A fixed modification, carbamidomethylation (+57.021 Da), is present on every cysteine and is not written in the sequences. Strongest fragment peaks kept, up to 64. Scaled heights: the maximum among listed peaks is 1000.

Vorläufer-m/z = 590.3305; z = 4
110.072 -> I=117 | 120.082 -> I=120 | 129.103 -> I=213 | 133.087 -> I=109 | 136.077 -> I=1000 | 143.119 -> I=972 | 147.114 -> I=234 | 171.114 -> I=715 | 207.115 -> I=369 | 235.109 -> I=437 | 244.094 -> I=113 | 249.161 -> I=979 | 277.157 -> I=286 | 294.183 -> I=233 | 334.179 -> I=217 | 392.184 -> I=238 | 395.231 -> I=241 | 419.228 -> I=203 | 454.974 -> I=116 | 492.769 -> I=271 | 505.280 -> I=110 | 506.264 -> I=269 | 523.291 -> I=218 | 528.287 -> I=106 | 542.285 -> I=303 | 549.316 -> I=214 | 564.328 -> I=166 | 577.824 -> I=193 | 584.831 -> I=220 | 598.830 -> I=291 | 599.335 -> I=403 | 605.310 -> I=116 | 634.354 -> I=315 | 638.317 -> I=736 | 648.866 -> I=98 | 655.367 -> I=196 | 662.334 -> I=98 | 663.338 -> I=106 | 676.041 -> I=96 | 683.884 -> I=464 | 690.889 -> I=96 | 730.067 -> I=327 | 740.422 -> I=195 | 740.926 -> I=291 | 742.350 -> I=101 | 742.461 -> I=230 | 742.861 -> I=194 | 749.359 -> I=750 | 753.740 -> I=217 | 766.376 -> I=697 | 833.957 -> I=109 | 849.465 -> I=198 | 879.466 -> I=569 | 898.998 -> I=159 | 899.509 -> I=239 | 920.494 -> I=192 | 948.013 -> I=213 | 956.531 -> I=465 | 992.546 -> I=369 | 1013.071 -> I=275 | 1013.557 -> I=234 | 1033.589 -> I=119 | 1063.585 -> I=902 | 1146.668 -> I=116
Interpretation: VAYIDLQKNHIAIIQDQTFK - 99%
Modifications: none | Elemental formula: C108H172N28O31 | Calculated mass: 2357.2743 Da | Precursor mass error: +7.9 ppm | From protein: Toll-like receptor 5 (TLR5, O60602) | Protein's organism: Homo sapiens | Observed mass: 2357.293 Da | Order taken from the database: D5-I11
Peak identities:
110.072 -> I=117 imm H | 120.082 -> I=120 imm F | 129.103 -> I=213 y1-H2O | 133.087 -> I=109 ? | 136.077 -> I=1000 imm Y | 143.119 -> I=972 a2 | 147.114 -> I=234 y1 | 171.114 -> I=715 b2 | 207.115 -> I=369 int. AY-CO | 235.109 -> I=437 int. AY | 244.094 -> I=113 int. QD | 249.161 -> I=979 ? | 277.157 -> I=286 y2-NH3 | 294.183 -> I=233 y2 | 334.179 -> I=217 b3 | 392.184 -> I=238 int. YID | 395.231 -> I=241 y3 | 419.228 -> I=203 ? | 454.974 -> I=116 ? | 492.769 -> I=271 ? | 505.280 -> I=110 y4-H2O | 506.264 -> I=269 y4-NH3 | 523.291 -> I=218 y4 | 528.287 -> I=106 ? | 542.285 -> I=303 ? | 549.316 -> I=214 ? | 564.328 -> I=166 ? | 577.824 -> I=193 ? | 584.831 -> I=220 ? | 598.830 -> I=291 ? | 599.335 -> I=403 ? | 605.310 -> I=116 ? | 634.354 -> I=315 ? | 638.317 -> I=736 y5 | 648.866 -> I=98 ? | 655.367 -> I=196 b17^3+ | 662.334 -> I=98 ? | 663.338 -> I=106 ? | 676.041 -> I=96 ? | 683.884 -> I=464 b12^2+ | 690.889 -> I=96 ? | 730.067 -> I=327 y18^3+ | 740.422 -> I=195 b13^2+ | 740.926 -> I=291 b13^2+ isotope | 742.350 -> I=101 ? | 742.461 -> I=230 ? | 742.861 -> I=194 ? | 749.359 -> I=750 y6-NH3 | 753.740 -> I=217 y19^3+ | 766.376 -> I=697 y6 | 833.957 -> I=109 y14-NH3^2+ | 849.465 -> I=198 ? | 879.466 -> I=569 y7 | 898.998 -> I=159 ? | 899.509 -> I=239 ? | 920.494 -> I=192 ? | 948.013 -> I=213 y16-NH3^2+ | 956.531 -> I=465 y16^2+ | 992.546 -> I=369 y8 | 1013.071 -> I=275 y17^2+ | 1013.557 -> I=234 ? | 1033.589 -> I=119 ? | 1063.585 -> I=902 y9 | 1146.668 -> I=116 ?

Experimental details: The sample material stems from Homo sapiens. Protease: trypsin. Fragmentation by HCD.